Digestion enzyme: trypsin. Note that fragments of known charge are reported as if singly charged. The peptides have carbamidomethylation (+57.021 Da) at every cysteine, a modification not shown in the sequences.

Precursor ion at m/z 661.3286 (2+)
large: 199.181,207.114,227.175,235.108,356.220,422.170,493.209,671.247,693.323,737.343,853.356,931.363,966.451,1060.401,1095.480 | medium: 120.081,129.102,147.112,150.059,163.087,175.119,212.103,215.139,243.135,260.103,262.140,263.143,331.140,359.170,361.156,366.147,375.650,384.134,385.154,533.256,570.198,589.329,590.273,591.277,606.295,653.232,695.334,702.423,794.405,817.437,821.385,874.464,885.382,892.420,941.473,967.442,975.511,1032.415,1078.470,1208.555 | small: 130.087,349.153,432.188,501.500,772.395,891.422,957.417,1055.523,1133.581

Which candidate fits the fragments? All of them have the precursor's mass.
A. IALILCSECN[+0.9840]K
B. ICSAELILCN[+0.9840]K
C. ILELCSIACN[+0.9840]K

It is C, ILELCSIACN[+0.9840]K. The counts of b and y ions that match are 4 for A, 6 for B and 12 for C.

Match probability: 0.99
Ions assigned: 129.102 is y1-H2O, 130.087 is y1-NH3, 147.112 is y1, 199.181 is a2, 215.139 is int(LE-CO), 227.175 is b2, 243.135 is int(LE), 262.140 is y2, 356.220 is b3, 361.156 is int(LCS), 422.170 is y3, 493.209 is y4, 606.295 is y5, 693.323 is y6, 853.356 is y7, 966.451 is y8, 1078.470 is y9-NH3, 1095.480 is y9, 1208.555 is y10